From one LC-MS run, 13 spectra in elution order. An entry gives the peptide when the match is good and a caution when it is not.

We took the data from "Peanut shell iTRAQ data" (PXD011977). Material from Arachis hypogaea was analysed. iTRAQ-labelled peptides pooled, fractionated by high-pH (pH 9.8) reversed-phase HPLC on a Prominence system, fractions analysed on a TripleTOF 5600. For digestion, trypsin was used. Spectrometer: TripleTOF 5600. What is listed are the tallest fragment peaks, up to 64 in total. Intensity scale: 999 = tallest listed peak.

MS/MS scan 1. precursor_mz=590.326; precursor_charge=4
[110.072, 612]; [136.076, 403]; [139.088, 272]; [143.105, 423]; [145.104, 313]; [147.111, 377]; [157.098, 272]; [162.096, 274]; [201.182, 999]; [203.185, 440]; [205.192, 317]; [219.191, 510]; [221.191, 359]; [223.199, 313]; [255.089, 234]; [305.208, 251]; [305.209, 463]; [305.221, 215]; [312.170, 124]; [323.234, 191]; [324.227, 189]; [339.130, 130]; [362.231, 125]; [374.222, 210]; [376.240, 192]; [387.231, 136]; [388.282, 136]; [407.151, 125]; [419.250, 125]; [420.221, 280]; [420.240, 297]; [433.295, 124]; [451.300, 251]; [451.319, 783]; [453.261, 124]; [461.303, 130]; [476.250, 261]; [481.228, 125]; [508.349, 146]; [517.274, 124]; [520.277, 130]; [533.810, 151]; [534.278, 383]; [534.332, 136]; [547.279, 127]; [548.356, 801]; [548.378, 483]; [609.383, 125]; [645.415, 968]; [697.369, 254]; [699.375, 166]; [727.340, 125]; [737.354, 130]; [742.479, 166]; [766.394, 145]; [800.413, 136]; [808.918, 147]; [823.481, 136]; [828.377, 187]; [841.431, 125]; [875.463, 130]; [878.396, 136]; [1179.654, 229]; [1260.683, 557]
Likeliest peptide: (itraq8)-N(deam)NYMK(itraq8)PDGSPPPK(itraq8)
ID confidence: 80%
Other possibilities: (itraq8)-NN(deam)YMK(itraq8)PDGSPPPK(itraq8) (20%)
Taxon: Arachis hypogaea
Precursor neutral mass: 2357.275 Da
Fragment annotation for the first candidate:
  136.08 immonium Y
  420.24 b1
  451.32 y1
  534.28 b2
  548.38 y2
  645.42 y3
  742.48 y4
  800.41 b9-17^2
  808.92 b9^2
  828.38 b4
  1179.65 prec^2
  1260.68 b5

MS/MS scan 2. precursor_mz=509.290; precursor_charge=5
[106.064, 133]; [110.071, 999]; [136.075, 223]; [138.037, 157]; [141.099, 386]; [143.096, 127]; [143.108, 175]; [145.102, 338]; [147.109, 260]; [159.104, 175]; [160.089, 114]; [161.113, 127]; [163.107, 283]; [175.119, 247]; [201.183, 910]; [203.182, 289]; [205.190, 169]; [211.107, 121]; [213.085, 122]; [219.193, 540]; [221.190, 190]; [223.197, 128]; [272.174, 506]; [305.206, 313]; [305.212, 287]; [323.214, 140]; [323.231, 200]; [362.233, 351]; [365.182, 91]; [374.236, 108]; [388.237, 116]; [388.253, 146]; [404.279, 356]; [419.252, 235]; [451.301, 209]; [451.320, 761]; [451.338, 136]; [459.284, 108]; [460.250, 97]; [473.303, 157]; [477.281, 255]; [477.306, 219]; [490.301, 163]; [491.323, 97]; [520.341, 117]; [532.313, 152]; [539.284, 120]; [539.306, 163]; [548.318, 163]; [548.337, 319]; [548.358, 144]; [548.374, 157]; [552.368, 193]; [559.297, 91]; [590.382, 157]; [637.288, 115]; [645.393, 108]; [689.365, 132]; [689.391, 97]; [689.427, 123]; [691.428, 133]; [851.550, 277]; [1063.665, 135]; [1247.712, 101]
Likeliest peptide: (itraq8)-NK(itraq8)PDANEILTN(deam)GASGK(itraq8)
ID confidence: 25%
Other possibilities: another sequence or form (75%)
Precursor neutral mass: 2541.414 Da
Fragment annotation:
  305.21 tag ion
  419.25 b1
  451.32 y1
  491.32 y2-17
  532.31 b4^2
  689.39 b7^2
  851.55 b2

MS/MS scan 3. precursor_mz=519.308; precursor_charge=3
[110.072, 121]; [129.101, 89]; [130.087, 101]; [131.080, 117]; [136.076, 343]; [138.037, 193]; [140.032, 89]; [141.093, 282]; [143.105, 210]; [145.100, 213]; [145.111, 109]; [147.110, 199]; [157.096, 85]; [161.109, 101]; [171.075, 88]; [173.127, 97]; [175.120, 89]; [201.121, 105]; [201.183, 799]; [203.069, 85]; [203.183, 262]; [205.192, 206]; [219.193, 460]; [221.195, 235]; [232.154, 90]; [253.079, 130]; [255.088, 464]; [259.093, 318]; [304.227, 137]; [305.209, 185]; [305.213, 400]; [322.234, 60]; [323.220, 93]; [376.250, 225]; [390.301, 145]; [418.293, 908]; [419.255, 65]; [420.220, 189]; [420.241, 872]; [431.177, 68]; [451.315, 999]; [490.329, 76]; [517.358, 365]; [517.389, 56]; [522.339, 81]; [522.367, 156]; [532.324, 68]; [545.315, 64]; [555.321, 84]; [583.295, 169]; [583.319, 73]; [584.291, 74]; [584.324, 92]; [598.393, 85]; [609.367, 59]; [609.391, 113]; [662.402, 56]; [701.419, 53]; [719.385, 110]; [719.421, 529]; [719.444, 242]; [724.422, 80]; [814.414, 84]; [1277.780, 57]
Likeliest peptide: (itraq8)-LVSDLN(deam)SAK(itraq8)
ID confidence: 98%
Calculated monoisotopic mass: 1554.9078 Da
Taxon: Arachis hypogaea
Precursor neutral mass: 1554.902 Da
Fragment annotation:
  305.21 tag ion
  390.30 a1
  418.29 b1
  419.26 y5^2
  431.18 int SDLN(deam)
  451.32 y1
  517.36 b2
  609.39 y3
  701.42 b4-18
  719.42 b4
  724.42 y4

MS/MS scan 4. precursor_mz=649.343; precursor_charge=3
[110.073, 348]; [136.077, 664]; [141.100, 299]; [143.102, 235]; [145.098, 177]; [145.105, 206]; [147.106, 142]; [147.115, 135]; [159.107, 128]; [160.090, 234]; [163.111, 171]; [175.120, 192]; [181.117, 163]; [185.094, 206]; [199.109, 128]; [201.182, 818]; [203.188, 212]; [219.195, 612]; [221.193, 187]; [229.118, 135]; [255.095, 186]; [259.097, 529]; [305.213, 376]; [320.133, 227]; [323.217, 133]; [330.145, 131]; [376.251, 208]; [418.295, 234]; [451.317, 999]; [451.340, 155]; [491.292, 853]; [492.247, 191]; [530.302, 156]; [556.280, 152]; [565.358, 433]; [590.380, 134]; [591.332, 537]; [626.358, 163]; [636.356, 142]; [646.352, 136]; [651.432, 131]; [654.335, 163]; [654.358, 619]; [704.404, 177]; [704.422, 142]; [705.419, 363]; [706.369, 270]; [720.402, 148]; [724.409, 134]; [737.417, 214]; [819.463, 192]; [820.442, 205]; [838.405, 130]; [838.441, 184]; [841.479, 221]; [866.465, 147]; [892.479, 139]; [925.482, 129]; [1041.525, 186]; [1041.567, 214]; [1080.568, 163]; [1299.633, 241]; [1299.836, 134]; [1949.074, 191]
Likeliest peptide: (itraq8)-WYPSIEEGN(deam)NK(itraq8)
ID confidence: 95%
Calculated monoisotopic mass: 1945.0043 Da
Precursor neutral mass: 1945.007 Da
Fragment annotation:
  136.08 immonium Y
  305.21 tag ion
  451.32 y1
  491.29 b1
  565.36 y2
  626.36 a2
  636.36 b2-18
  654.36 b2
  737.42 y4
  820.44 b4-18
  838.44 b4
  866.47 y5
  1080.57 b6

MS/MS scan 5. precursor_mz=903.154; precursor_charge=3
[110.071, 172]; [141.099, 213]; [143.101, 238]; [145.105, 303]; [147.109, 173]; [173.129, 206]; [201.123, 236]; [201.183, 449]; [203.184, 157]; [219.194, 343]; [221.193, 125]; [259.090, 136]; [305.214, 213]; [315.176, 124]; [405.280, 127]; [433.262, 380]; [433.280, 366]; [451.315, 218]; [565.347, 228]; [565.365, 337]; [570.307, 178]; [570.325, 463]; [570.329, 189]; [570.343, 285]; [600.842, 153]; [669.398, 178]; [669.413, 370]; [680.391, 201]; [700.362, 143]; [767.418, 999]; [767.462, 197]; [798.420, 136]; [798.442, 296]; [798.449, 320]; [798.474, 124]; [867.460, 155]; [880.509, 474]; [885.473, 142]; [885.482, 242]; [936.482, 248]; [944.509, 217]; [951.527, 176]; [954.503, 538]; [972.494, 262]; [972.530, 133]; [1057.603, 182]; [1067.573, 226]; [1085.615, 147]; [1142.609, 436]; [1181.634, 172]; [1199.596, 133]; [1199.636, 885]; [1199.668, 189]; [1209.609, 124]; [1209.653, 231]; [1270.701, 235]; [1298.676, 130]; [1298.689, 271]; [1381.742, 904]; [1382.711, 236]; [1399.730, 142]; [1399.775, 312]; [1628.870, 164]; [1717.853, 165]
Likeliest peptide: (itraq8)-QHVESSLGGVTVEEAISN(deam)NK(itraq8)
ID confidence: 95%
Other possibilities: (itraq8)-QHVESSLGGVTVEEAISNN(deam)K(itraq8) (5%)
Calculated monoisotopic mass: 2706.4286 Da
Precursor neutral mass: 2706.440 Da
Fragment annotation for the first candidate:
  110.07 immonium H
  173.13 int SL-28
  201.12 int SL
  259.09 int EE
  305.21 tag ion
  405.28 a1
  433.28 b1
  451.32 y1
  565.37 y2
  570.33 b2
  669.40 b3
  680.39 y3
  767.42 y4
  798.44 b4
  867.46 b5-18
  880.51 y5
  885.47 b5
  944.51 a6
  951.53 y6
  954.50 b6-18
  972.49 b6
  1067.57 b7-18
  1142.61 b8
  1181.63 b9-18
  1199.64 b9
  1209.61 y8
  1270.70 a10
  1298.69 b10
  1381.74 b11-18
  1382.71 b11-17
  1399.73 b11

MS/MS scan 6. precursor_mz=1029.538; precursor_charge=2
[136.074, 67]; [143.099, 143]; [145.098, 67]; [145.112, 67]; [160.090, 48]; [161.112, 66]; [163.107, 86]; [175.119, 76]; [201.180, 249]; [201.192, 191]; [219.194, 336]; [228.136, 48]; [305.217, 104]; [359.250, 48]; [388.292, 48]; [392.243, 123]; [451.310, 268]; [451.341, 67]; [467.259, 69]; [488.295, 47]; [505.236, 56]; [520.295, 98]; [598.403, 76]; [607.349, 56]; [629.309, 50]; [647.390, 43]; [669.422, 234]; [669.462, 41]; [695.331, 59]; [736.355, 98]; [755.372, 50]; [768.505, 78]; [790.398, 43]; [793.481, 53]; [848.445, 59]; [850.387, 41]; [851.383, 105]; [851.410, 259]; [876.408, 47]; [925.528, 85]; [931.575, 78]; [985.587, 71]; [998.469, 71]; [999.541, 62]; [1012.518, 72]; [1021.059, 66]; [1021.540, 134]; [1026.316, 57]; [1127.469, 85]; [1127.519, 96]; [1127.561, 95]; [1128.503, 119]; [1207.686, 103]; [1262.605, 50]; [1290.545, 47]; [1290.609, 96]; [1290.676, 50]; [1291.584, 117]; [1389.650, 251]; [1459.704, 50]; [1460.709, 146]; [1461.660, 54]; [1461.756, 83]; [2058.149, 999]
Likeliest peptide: (itraq8)-SQSEN(deam)FEYVAFK(itraq8)
ID confidence: 95%
Calculated monoisotopic mass: 2057.0567 Da
Precursor neutral mass: 2057.061 Da
Fragment annotation:
  136.07 immonium Y
  392.24 b1
  451.31 y1
  520.30 b2
  669.42 y3
  768.51 y4
  851.41 b5
  998.47 b6
  1127.52 b7
  1207.69 y7
  1389.65 b9
  1460.71 b10

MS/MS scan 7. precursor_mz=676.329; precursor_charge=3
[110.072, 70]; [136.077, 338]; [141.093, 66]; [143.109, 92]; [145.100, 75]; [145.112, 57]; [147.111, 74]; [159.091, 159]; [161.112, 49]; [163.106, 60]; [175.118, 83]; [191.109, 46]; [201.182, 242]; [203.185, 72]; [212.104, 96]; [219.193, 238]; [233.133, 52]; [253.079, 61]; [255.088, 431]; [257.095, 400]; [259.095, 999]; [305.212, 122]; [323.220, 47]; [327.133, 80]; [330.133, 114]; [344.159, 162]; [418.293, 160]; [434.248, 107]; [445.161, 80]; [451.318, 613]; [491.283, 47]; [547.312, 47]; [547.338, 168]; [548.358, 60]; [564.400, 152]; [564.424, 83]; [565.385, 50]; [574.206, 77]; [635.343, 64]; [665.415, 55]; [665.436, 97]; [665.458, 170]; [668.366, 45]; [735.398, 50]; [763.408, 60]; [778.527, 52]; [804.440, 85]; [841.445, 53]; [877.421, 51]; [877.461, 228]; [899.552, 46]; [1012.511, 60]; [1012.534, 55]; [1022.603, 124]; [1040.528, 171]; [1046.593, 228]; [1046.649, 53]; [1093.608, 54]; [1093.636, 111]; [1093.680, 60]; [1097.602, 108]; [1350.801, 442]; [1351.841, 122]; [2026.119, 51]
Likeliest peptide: (itraq8)-IESEGGYIETWNPNN
ID confidence: 40%
Other possibilities: (itraq8)-LESEGGYIETWNPNN (40%); another sequence or form (20%)
Precursor neutral mass: 2025.965 Da
Fragment annotation for the first candidate:
  136.08 immonium Y
  159.09 immonium W
  305.21 tag ion
  327.13 y3-17
  344.16 y3
  418.29 b1
  547.34 b2
  763.41 b4
  877.46 b6
  1040.53 b7

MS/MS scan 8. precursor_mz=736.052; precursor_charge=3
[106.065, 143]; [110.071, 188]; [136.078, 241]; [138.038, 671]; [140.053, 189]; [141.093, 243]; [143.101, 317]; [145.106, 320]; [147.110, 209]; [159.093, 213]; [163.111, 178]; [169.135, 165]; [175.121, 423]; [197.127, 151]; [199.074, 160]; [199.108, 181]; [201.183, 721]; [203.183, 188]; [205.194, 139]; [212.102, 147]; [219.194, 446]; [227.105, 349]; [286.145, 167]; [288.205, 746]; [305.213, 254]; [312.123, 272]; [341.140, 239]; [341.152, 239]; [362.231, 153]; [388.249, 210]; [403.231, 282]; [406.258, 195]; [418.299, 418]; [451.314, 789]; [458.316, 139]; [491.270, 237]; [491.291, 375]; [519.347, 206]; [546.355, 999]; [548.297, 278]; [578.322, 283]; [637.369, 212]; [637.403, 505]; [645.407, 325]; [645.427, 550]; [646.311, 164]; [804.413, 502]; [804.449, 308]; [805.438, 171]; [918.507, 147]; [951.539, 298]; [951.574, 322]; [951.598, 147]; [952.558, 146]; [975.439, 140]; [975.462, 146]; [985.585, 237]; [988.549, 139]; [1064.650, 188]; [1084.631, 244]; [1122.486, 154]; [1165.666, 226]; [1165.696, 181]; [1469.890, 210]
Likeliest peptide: (itraq8)-LQVPENVFAEEQN(deam)DLR
ID confidence: 90%
Other possibilities: (itraq8)-LQVPENVFAEEQ(deam)NDLR (10%)
Calculated monoisotopic mass: 2205.1220 Da
Precursor neutral mass: 2205.134 Da
Fragment annotation for the first candidate:
  175.12 y1
  288.21 y2
  305.21 tag ion
  403.23 y3
  418.30 b1
  546.36 b2
  645.43 b3
  646.31 y5
  975.44 y8
  1084.63 b7
  1122.49 y9

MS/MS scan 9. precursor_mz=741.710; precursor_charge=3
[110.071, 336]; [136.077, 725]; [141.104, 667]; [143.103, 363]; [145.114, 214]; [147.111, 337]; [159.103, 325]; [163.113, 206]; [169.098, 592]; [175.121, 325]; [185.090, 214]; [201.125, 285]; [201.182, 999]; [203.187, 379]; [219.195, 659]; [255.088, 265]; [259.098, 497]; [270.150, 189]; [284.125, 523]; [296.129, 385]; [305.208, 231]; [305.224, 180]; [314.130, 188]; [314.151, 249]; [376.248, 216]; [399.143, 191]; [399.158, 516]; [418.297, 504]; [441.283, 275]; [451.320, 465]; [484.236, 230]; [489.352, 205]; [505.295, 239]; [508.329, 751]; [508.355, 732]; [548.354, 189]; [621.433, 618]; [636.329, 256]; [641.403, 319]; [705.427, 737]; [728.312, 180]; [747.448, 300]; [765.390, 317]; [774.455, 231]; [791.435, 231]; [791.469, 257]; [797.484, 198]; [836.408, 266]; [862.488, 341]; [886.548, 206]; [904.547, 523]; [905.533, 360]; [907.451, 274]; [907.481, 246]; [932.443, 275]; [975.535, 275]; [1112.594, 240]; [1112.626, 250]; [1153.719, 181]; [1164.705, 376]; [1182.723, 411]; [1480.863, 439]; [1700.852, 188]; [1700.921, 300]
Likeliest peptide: (itraq8)-AEMEAALASLN(deam)DVELEGR
ID confidence: 45%
Other possibilities: another sequence or form (55%)
Precursor neutral mass: 2222.108 Da
Fragment annotation:
  175.12 y1
  376.25 b1
  505.30 b2
  636.33 b3
  765.39 b4
  836.41 b5
  907.45 b6
  932.44 y8

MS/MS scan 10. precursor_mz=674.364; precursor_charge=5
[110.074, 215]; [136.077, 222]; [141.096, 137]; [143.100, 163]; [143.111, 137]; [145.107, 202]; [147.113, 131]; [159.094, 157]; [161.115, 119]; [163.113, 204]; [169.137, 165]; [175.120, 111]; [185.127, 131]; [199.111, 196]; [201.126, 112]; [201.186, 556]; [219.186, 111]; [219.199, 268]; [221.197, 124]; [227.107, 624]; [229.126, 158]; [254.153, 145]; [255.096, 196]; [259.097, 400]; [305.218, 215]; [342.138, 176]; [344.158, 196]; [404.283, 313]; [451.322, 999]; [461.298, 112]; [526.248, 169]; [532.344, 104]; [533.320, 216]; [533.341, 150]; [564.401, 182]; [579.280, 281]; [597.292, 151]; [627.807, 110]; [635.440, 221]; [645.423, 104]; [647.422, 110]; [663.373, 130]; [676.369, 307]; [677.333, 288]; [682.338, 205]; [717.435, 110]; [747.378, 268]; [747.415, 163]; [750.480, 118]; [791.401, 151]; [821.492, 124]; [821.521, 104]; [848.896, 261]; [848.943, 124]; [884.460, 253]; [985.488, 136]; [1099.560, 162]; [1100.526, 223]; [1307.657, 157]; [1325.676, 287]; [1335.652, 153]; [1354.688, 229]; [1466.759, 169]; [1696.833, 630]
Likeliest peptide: (itraq8)-NQEAHTN(deam)GPVLDDVLLADPEIADAIK(itraq8)
ID confidence: 95%
Calculated monoisotopic mass: 3366.7768 Da
Precursor neutral mass: 3366.784 Da
Fragment annotation:
  110.07 immonium H
  254.15 int GPV
  451.32 y1
  564.40 y2
  579.28 b8^2
  597.29 int PEIADA
  627.81 b9^2
  635.44 y3
  676.37 b3
  677.33 b10^2
  750.48 y4
  791.40 b12^2
  821.49 y5
  848.90 b13^2
  884.46 b5
  985.49 b6
  1100.53 b7
  1335.65 b10-18
  1466.76 b11
  1696.83 b13

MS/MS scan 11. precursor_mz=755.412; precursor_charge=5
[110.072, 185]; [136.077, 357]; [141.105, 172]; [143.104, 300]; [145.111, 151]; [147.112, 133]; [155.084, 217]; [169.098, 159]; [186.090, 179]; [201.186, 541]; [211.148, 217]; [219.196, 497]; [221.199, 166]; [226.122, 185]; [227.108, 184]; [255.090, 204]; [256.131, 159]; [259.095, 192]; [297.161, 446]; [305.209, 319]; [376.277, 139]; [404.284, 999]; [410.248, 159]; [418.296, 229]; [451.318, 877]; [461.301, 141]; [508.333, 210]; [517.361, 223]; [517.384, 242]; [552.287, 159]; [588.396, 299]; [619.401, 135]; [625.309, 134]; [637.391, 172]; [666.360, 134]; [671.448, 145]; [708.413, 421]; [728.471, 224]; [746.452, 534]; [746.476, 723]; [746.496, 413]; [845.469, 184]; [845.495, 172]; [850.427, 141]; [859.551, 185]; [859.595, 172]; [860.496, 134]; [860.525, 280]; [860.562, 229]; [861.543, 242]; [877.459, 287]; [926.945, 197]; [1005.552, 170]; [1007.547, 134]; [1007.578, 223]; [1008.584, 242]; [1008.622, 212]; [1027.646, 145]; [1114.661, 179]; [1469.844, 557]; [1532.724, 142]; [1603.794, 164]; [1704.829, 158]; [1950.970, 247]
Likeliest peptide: (itraq8)-VIATGLPASPGAAIGQIVFTADDAEAWHAEGK(itraq8) selected as M+1
ID confidence: 95%
Calculated monoisotopic mass: 3771.0093 Da
Taxon: Arachis hypogaea
Precursor neutral mass: 3772.024 Da (M+1 peak)
Fragment annotation:
  110.07 immonium H
  256.13 int PAS
  404.28 b1
  451.32 y1
  508.33 y2
  517.36 b2
  588.40 b3
  637.39 y3
  671.45 b4-18
  708.41 y4
  728.47 b5-18
  746.48 b5
  845.47 y5
  859.55 b6
  1027.65 b8
  1114.66 b9
  1532.72 y11
  1603.79 y12
  1704.83 y13
  1950.97 y15

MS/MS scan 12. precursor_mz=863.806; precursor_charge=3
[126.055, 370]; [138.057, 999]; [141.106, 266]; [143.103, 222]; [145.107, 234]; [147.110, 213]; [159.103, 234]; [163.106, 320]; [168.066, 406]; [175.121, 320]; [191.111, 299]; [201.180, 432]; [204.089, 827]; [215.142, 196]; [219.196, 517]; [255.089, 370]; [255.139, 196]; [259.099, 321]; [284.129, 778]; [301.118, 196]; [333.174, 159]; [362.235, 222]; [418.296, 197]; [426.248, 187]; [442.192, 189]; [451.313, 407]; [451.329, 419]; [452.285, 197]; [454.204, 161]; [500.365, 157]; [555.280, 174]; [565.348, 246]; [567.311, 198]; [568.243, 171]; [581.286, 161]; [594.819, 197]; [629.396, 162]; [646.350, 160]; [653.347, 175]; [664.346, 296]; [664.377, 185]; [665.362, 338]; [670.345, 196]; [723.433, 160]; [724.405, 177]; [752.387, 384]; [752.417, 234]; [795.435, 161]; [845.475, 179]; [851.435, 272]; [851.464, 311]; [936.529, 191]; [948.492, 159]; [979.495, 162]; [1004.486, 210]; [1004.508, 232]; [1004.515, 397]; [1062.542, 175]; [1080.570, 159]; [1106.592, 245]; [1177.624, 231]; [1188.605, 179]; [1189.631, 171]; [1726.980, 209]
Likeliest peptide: (itraq8)-FN(deam)GQVQTLAFANFSEELLVR selected as M+1
ID confidence: 65%
Other possibilities: another sequence or form (35%)
Precursor neutral mass: 2588.396 Da (M+1 peak)
Fragment annotation:
  175.12 y1
  452.29 b1
  500.37 y4
  567.31 b2
  629.40 y5
  752.39 b4
  845.48 y7
  851.46 b5
  1062.54 b7-18
  1080.57 b7
  1106.59 y9
  1177.62 y10

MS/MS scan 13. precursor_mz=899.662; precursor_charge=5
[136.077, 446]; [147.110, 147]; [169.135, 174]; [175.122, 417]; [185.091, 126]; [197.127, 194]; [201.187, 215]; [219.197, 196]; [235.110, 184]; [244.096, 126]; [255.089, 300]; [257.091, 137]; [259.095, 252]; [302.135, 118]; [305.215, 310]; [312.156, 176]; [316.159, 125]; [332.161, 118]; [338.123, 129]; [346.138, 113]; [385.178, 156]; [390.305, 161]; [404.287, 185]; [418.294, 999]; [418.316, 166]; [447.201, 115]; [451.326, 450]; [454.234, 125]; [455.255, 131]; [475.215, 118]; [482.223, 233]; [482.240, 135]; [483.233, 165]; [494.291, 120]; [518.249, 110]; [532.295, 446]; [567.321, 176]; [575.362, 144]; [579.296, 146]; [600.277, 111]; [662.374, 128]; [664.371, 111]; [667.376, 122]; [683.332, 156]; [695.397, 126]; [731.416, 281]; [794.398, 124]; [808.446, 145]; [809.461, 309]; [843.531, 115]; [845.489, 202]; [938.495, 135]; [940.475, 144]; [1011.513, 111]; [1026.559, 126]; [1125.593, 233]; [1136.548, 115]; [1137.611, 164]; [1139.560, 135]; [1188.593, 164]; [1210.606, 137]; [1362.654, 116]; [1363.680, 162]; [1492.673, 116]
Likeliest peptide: (itraq8)-LPPTGEPLTSLQDGQAVSFVDPVYSVESSYSEFSSSILR selected as M+1
ID confidence: 55%
Other possibilities: another sequence or form (45%)
Precursor neutral mass: 4493.274 Da (M+1 peak)
Fragment annotation:
  136.08 immonium Y
  175.12 y1
  305.22 tag ion
  312.16 int VDP
  390.31 a1
  418.29 b1
  482.22 int PPTGE
  575.36 y5
  662.37 y6
  809.46 y7
  938.50 y8
  1188.59 y10
  1362.65 y12